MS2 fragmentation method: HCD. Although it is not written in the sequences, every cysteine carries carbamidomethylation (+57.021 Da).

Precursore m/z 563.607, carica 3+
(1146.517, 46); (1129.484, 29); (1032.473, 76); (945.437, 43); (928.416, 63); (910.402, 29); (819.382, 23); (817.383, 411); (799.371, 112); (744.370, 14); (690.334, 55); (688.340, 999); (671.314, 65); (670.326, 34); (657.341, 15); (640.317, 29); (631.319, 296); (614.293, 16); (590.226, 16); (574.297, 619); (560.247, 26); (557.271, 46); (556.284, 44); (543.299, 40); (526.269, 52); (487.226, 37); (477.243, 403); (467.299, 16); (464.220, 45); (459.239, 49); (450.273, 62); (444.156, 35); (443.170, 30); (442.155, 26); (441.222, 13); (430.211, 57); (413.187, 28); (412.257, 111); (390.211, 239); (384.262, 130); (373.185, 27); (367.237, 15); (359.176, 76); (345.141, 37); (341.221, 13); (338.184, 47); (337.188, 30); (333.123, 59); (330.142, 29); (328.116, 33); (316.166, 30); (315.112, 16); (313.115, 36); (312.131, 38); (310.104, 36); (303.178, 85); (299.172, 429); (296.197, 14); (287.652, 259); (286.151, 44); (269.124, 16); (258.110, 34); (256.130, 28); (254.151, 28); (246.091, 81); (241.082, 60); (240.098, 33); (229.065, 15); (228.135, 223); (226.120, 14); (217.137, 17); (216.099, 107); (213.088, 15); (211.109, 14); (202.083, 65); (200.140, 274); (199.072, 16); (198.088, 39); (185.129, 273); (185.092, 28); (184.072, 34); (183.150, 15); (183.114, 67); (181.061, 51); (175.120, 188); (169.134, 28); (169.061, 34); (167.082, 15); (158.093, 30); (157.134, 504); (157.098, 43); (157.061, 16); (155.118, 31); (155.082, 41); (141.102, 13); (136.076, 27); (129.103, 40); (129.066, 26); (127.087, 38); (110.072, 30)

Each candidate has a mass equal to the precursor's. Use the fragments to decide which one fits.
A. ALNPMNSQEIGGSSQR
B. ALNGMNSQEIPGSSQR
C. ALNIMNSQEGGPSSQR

Option C. b and y ions matched: 6 for A, 9 for B and 19 for C.

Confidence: 99%
Peak assignments: 175.120: y1 +R, 303.178: y2 +Q, 390.211: y3 +S, 477.243: y4 +S, 574.297: y5 +P, 287.652: y5^2+, 631.319: y6 +G, 316.166: y6^2+, 688.340: y7 +G, 817.383: y8 +E, 945.437: y9 +Q, 1032.473: y10 +S, 1146.517: y11 +N, 185.129: b2 +AL, 299.172: b3 +N, 412.257: b4 +I, 543.299: b5 +M, 657.341: b6 +N, 744.370: b7 +S, 158.093: y1-NH3, 286.151: y2-NH3, 373.185: y3-NH3, 556.284: y5-H2O, 557.271: y5-NH3, 614.293: y6-NH3, 670.326: y7-H2O, 671.314: y7-NH3, 799.371: y8-H2O, 928.416: y9-NH3, 464.220: y9-H2O^2+, 1129.484: y11-NH3, 526.269: b5-NH3, 640.317: b6-NH3, 157.134: a2, 384.262: a4, 127.087: GP-CO internal, 155.082: GP internal, 157.098: PS-CO internal, 167.082: PS-H2O internal, 184.072: NS-H2O internal, 185.092: PS internal, 198.088: SQ-H2O internal, 200.140: LN-CO internal, 202.083: NS internal, 216.099: SQ internal, 228.135: LN internal, 240.098: QE-H2O internal, 246.091: MN internal, 258.110: QE internal, 312.131: NSQ-H2O internal, 315.112: MNS-H2O internal, 330.142: NSQ internal, 333.123: MNS internal, 341.221: LNI internal, 345.141: SQE internal, 359.176: NIM internal